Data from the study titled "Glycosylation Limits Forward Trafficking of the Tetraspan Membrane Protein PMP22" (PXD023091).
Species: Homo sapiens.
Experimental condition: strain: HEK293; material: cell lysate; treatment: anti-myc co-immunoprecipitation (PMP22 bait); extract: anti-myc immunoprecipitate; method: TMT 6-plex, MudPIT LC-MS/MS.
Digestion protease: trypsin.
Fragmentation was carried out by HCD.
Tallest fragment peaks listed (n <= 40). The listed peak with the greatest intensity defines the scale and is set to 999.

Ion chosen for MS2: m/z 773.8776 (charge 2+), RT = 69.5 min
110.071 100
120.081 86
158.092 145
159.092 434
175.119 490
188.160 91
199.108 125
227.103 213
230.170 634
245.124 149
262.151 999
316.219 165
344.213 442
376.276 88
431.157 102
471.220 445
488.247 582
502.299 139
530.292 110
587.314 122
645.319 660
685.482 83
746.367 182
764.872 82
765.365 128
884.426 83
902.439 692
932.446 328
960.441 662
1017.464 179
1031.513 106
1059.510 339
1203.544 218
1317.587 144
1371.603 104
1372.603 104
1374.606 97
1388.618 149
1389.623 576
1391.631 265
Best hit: (+229.16)-NWDEWVPESR [secure, 99%]
Precursor mass error: -0.5 ppm; Explained intensity: 81%; Bond coverage: 7 of 9; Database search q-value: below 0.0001; Organism: Homo sapiens; Stretches of unproven order: E4-W5, P7-E8
Identified fragments:
262.151 y2+
902.439 y7+
960.441 b5+
645.319 b3+
230.170 intact tag
488.247 y4+
175.119 y1+
471.220 y4-NH3+
344.213 b1+
159.092 imm. W
1059.510 b6+
932.446 a5+
1203.544 y9+
227.103 internal-PE
1017.464 y8+
316.219 a1+
245.124 y2-NH3+
158.092 y1-NH3+
502.299 a2+
765.365 precursor-NH3++
199.108 internal-PE-CO
587.314 y5+
530.292 b2+
1031.513 a6+
431.157 internal-WDE
884.426 y7-H2O+
764.872 precursor-H2O++